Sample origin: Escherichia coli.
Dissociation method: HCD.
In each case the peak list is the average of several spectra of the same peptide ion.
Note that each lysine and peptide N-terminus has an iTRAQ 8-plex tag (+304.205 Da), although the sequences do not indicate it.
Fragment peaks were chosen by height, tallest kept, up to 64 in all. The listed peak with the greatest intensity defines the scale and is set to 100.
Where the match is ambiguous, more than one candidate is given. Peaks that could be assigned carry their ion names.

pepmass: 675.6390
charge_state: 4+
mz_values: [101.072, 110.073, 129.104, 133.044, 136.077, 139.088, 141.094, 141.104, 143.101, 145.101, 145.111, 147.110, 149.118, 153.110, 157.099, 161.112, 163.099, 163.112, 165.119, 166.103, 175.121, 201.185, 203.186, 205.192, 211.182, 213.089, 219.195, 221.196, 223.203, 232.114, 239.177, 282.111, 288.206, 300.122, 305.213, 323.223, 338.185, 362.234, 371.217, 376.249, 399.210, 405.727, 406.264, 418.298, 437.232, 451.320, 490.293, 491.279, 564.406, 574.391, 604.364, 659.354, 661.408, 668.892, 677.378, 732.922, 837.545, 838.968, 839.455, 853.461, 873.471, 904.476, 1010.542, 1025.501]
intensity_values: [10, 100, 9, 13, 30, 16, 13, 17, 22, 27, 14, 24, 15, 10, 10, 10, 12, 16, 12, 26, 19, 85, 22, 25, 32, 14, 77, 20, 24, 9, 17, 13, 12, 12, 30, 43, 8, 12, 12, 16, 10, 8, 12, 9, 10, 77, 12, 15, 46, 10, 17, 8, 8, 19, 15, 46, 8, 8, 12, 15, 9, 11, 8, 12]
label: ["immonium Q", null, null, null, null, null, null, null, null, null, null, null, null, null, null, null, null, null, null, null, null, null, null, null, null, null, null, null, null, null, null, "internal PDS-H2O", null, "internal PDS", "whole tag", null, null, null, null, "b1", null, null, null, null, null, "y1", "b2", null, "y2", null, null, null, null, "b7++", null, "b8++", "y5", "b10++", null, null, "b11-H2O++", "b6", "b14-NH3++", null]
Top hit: ANADLDKQPDSVSSVLK
Conf.: 99%
Runners-up: -
Mods: only the fixed ones; Elemental formula: C96[13C]21H199N30[15N]3O38; Calculated mass: 2698.5269 Da; Bonds covered: 9 of 16; From protein: HTH-type transcriptional regulator KdgR (kdgR, P76268); Species: Escherichia coli; Order not fixed by the main ion series: A3-D6, P9-D10, S11-V12, S13-V15